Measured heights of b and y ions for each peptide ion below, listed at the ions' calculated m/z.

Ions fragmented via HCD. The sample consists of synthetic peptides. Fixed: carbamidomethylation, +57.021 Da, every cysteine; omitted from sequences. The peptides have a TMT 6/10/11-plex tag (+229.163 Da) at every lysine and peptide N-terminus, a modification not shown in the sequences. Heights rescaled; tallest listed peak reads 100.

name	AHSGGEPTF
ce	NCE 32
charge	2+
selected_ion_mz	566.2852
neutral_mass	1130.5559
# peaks
pico 166.086 intens. 3 "y1"
pico 267.134 intens. 12 "y2"
pico 291.664 intens. 1 "b4²⁺"
pico 301.207 intens. 3 "b1"
pico 320.174 intens. 9 "b5²⁺"
pico 364.187 intens. 30 "y3"
pico 384.696 intens. 25 "b6²⁺"
pico 433.222 intens. 32 "b7²⁺"
pico 438.266 intens. 10 "b2"
pico 483.746 intens. 7 "b8²⁺"
pico 525.298 intens. 6 "b3"
pico 582.320 intens. 7 "b4"
pico 639.341 intens. 11 "b5"
pico 768.384 intens. 100 "b6"
pico 966.484 intens. 2 "b8"

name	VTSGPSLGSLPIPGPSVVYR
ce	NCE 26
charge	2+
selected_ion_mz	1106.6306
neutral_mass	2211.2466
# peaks
pico 175.119 intens. 11 "y1"
pico 329.239 intens. 33 "b1"
pico 338.182 intens. 5 "y2"
pico 430.286 intens. 16 "b2"
pico 437.251 intens. 7 "y3"
pico 517.318 intens. 21 "b3"
pico 574.340 intens. 25 "b4"
pico 720.404 intens. 3 "y6"
pico 758.425 intens. 10 "b6"
pico 871.509 intens. 25 "b7"
pico 874.478 intens. 100 "y8"
pico 928.530 intens. 8 "b8"
pico 987.562 intens. 5 "y9"
pico 1015.562 intens. 12 "b9"
pico 1084.615 intens. 73 "y10"
pico 1128.646 intens. 44 "b10"
pico 1197.699 intens. 4 "y11"
pico 1284.731 intens. 5 "y12"
pico 1338.783 intens. 47 "b12"
pico 1341.753 intens. 22 "y13"
pico 1638.921 intens. 5 "y16"
pico 1695.943 intens. 4 "y17"
pico 1884.023 intens. 4 "y19"

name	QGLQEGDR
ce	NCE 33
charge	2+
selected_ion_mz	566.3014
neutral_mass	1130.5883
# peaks
pico 175.119 intens. 100 "y1"
pico 347.167 intens. 43 "y3"
pico 358.229 intens. 25 "b1"
pico 415.250 intens. 9 "b2"
pico 528.334 intens. 26 "b3"
pico 604.269 intens. 5 "y5"
pico 656.393 intens. 23 "b4"
pico 717.353 intens. 5 "y6"
pico 774.374 intens. 34 "y7"
pico 785.435 intens. 38 "b5"
pico 842.457 intens. 7 "b6"
pico 957.484 intens. 64 "b7"

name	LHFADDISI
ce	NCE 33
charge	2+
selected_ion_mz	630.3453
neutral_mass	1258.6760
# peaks
pico 132.102 intens. 2 "y1"
pico 219.134 intens. 11 "y2"
pico 343.254 intens. 2 "b1"
pico 349.713 intens. 5 "b4²⁺"
pico 407.226 intens. 10 "b5²⁺"
pico 464.740 intens. 100 "b6²⁺"
pico 480.313 intens. 8 "b2"
pico 521.282 intens. 5 "b7²⁺"
pico 564.798 intens. 8 "b8²⁺"
pico 627.382 intens. 3 "b3"
pico 698.419 intens. 2 "b4"
pico 813.446 intens. 2 "b5"
pico 928.473 intens. 14 "b6"
pico 1041.557 intens. 3 "b7"

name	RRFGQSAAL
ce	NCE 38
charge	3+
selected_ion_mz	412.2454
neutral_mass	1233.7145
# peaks
pico 132.102 intens. 90 "y1"
pico 203.139 intens. 23 "y2"
pico 271.690 intens. 4 "b2²⁺"
pico 373.735 intens. 20 "b4²⁺"
pico 386.271 intens. 3 "b1"
pico 437.764 intens. 28 "b5²⁺"
pico 481.280 intens. 100 "b6²⁺"
pico 516.799 intens. 85 "b7²⁺"
pico 542.372 intens. 1 "b2"
pico 552.317 intens. 16 "b8²⁺"
pico 961.553 intens. 3 "b6"
pico 1032.590 intens. 2 "b7"

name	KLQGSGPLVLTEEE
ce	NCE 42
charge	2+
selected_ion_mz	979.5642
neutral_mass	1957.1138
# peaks
pico 148.060 intens. 27 "y1"
pico 277.103 intens. 6 "y2"
pico 563.853 intens. 88 "b7²⁺"
pico 587.428 intens. 52 "b1"
pico 620.395 intens. 100 "b8²⁺"
pico 669.929 intens. 18 "b9²⁺"
pico 700.512 intens. 15 "b2"
pico 828.571 intens. 15 "b3"
pico 885.592 intens. 9 "b4"
pico 972.624 intens. 12 "b5"
pico 1029.646 intens. 30 "b6"
pico 1126.698 intens. 3 "b7"
pico 1239.782 intens. 9 "b8"

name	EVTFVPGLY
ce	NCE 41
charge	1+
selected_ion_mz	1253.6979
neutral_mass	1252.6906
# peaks
pico 182.081 intens. 2 "y1"
pico 295.165 intens. 2 "y2"
pico 359.213 intens. 83 "b1"
pico 449.239 intens. 2 "y4"
pico 458.281 intens. 63 "b2"
pico 559.329 intens. 100 "b3"
pico 706.397 intens. 30 "b4"
pico 805.466 intens. 3 "b5"

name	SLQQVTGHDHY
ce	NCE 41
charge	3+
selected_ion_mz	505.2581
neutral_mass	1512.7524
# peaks
pico 182.081 intens. 10 "y1"
pico 286.117 intens. 3 "y4²⁺"
pico 317.202 intens. 53 "b1"
pico 319.140 intens. 31 "y2"
pico 365.151 intens. 2 "y6²⁺"
pico 430.286 intens. 100 "b2"
pico 434.167 intens. 16 "y3"
pico 558.345 intens. 93 "b3"
pico 571.226 intens. 6 "y4"
pico 628.247 intens. 11 "y5"
pico 686.403 intens. 40 "b4"
pico 729.295 intens. 17 "y6"
pico 785.472 intens. 3 "b5"
pico 828.363 intens. 4 "y7"
pico 943.541 intens. 2 "b7"

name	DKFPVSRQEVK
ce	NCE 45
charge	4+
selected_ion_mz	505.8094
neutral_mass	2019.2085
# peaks
pico 345.197 intens. 46 "b1"
pico 351.731 intens. 46 "b2²⁺"
pico 376.276 intens. 89 "y1"
pico 425.265 intens. 100 "b3²⁺"
pico 430.264 intens. 12 "b7³⁺"
pico 440.261 intens. 4 "y9³⁺"
pico 473.792 intens. 18 "b4²⁺"
pico 475.344 intens. 43 "y2"
pico 488.293 intens. 7 "y6²⁺"
pico 515.964 intens. 8 "b9³⁺"
pico 523.326 intens. 36 "b5²⁺"
pico 537.827 intens. 6 "y7²⁺"
pico 559.347 intens. 11 "y10³⁺"
pico 566.842 intens. 14 "b6²⁺"
pico 586.353 intens. 30 "y8²⁺"
pico 604.387 intens. 22 "y3"
pico 644.893 intens. 11 "b7²⁺"
pico 659.888 intens. 10 "y9²⁺"
pico 702.455 intens. 3 "b2"
pico 732.445 intens. 15 "y4"
pico 773.443 intens. 4 "b9²⁺"

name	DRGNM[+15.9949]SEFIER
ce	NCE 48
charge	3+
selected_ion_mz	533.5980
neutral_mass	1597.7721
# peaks
pico 175.119 intens. 100 "y1"
pico 251.153 intens. 11 "b2²⁺"
pico 279.664 intens. 4 "b3²⁺"
pico 304.162 intens. 17 "y2"
pico 336.685 intens. 6 "b4²⁺"
pico 345.197 intens. 17 "b1"
pico 390.698 intens. 5 "y6²⁺"
pico 410.203 intens. 2 "b5²⁺"
pico 417.246 intens. 17 "y3"
pico 453.719 intens. 2 "b6²⁺"
pico 501.298 intens. 2 "b2"
pico 518.240 intens. 8 "b7²⁺"
pico 558.320 intens. 5 "b3"
pico 564.314 intens. 34 "y4"
pico 693.357 intens. 25 "y5"
pico 780.389 intens. 20 "y6"

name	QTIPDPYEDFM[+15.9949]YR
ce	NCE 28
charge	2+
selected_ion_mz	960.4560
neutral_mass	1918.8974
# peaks
pico 175.119 intens. 6 "y1"
pico 338.182 intens. 2 "y2"
pico 358.229 intens. 22 "b1"
pico 459.276 intens. 29 "b2"
pico 485.218 intens. 1 "y3"
pico 572.361 intens. 60 "b3"
pico 632.286 intens. 17 "y4"
pico 747.313 intens. 4 "y5"
pico 784.440 intens. 100 "b5"
pico 1044.556 intens. 1 "b7"
pico 1136.472 intens. 40 "y8"
pico 1173.599 intens. 3 "b8"
pico 1288.626 intens. 8 "b9"
pico 1348.551 intens. 13 "y10"
pico 1435.694 intens. 1 "b10"
pico 1461.635 intens. 1 "y11"
pico 1562.683 intens. 2 "y12"

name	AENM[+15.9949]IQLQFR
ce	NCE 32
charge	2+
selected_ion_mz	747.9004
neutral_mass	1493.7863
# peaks
pico 175.119 intens. 100 "y1"
pico 301.207 intens. 75 "b1"
pico 322.187 intens. 25 "y2"
pico 430.250 intens. 75 "b2"
pico 450.246 intens. 25 "y3"
pico 544.293 intens. 75 "b3"
pico 563.330 intens. 25 "y4"
pico 804.473 intens. 100 "y6"
pico 932.471 intens. 50 "b6"
pico 1045.555 intens. 25 "b7"